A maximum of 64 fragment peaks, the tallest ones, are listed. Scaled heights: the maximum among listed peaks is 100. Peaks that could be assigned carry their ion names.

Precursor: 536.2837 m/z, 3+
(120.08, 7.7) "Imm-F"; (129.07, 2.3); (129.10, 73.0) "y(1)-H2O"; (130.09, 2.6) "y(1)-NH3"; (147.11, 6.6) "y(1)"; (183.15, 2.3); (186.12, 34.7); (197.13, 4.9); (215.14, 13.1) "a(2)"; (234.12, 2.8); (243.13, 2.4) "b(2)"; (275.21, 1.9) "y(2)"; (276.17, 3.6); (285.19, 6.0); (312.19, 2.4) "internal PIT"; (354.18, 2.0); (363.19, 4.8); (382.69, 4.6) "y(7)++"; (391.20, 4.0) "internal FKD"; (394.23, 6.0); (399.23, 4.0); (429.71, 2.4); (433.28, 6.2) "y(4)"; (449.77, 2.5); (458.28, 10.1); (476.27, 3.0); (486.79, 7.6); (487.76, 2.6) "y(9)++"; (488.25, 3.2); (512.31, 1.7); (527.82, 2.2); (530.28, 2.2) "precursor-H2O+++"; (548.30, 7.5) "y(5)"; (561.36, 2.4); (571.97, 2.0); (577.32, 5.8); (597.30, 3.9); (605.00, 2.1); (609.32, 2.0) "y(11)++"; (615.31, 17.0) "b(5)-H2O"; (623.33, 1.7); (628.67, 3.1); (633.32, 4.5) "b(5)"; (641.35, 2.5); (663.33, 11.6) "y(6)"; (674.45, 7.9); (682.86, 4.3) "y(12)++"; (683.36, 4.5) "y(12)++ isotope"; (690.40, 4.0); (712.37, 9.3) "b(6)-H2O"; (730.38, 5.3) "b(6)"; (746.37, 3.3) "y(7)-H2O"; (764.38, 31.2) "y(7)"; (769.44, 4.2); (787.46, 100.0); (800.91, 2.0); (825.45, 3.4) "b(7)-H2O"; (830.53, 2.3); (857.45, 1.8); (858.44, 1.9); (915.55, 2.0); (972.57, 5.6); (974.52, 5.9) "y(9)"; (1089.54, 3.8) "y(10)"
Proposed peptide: EIFKDPITDDGTKK
P(correct): 99%
Competing matches: none
PTMs: none; Formula: C71H115N17O25; Monoisotopic mass: 1605.8250 Da; Error: +2.7 ppm; Bonds covered: 11 of 13; Taxon: Cellulophaga lytica; Residues whose order the peaks leave open: E1-I2, G11-T12

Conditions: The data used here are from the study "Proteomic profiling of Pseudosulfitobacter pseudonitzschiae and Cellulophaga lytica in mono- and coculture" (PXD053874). Species in the dataset: Cellulophaga lytica and Pseudosulfitobacter pseudonitzschiae. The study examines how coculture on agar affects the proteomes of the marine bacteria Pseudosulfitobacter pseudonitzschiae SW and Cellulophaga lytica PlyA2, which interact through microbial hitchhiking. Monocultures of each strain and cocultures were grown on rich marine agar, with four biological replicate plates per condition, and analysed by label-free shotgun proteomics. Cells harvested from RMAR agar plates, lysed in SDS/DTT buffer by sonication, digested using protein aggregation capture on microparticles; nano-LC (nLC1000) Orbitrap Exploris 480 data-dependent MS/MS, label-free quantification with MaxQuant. Experimental condition: material: cells from agar colonies; medium: RMAR agar (1.2% agar). Protein digestion was performed with trypsin. Spectra were acquired by HCD fragmentation; the instrument was Orbitrap Exploris 480.